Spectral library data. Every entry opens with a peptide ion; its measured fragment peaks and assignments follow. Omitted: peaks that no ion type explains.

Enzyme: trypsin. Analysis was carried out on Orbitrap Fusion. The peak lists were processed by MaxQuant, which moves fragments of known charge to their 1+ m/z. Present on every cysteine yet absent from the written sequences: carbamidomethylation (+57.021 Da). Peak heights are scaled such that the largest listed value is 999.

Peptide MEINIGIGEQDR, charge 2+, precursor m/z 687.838
(102.055,205) = E immonium
(175.119,449) = y1
(228.135,242) = int. GIG
(233.097,284) = a2
(261.091,785) = b2
(604.266,322) = y5
(774.374,999) = y7
(887.457,314) = y8
(1001.496,252) = y9
Confidence in the match: secure

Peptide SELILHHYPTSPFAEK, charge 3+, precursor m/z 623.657
(110.072,490) = H immonium
(120.081,163) = F immonium
(129.102,452) = y1-H2O
(130.086,244) = y1-NH3
(136.076,813) = Y immonium
(147.113,465) = y1
(189.087,817) = a2
(217.082,999) = b2
(251.149,157) = int. LH
(258.144,246) = y2-H2O
(330.165,514) = b3
(591.312,264) = y5
(660.346,225) = y6-H2O
(779.388,146) = y7
(826.936,130) = y14²⁺
(830.445,154) = b7
(876.445,853) = y8
(1039.514,161) = y9
(1176.556,330) = y10
Confidence in the match: secure

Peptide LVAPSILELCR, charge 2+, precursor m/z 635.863
(175.119,156) = y1
(185.164,876) = a2
(213.159,999) = b2
(256.128,155) = int. APS
(284.196,82) = b3
(298.175,118) = int. PSI
(448.231,75) = y3
(494.268,213) = y8²⁺
(577.274,297) = y4
(690.360,504) = y5
(890.470,282) = y7
(987.531,759) = y8
(1058.556,277) = y9
Confidence in the match: secure

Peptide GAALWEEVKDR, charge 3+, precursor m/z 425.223
(101.071,999) = a2
(129.066,696) = b2
(159.091,879) = W immonium
(175.119,555) = y1
(200.102,304) = b3
(418.242,102) = y3
(517.307,126) = y4
(646.354,451) = y5
(775.392,738) = y6
(961.472,559) = y7
Confidence in the match: secure

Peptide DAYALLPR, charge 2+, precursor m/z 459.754
(136.076,999) = Y immonium
(159.076,254) = a2
(175.119,281) = y1
(187.071,74) = b2
(255.144,128) = y2-NH3
(272.172,118) = y2
(350.133,69) = b3
(385.255,125) = y3
(498.341,353) = y4
(569.378,469) = y5
(732.440,157) = y6
Confidence in the match: secure

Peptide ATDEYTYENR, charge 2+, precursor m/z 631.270
(136.076,469) = Y immonium
(145.097,604) = a2
(155.082,661) = b2-H2O
(173.092,563) = b2
(175.119,496) = y1
(189.088,180) = int. TD-CO
(217.082,456) = int. TD
(245.075,392) = int. DE
(270.109,454) = b3-H2O
(289.159,251) = y2
(581.270,237) = y4
(682.315,999) = y5
(845.368,446) = y6
(1089.453,233) = y8
Confidence in the match: secure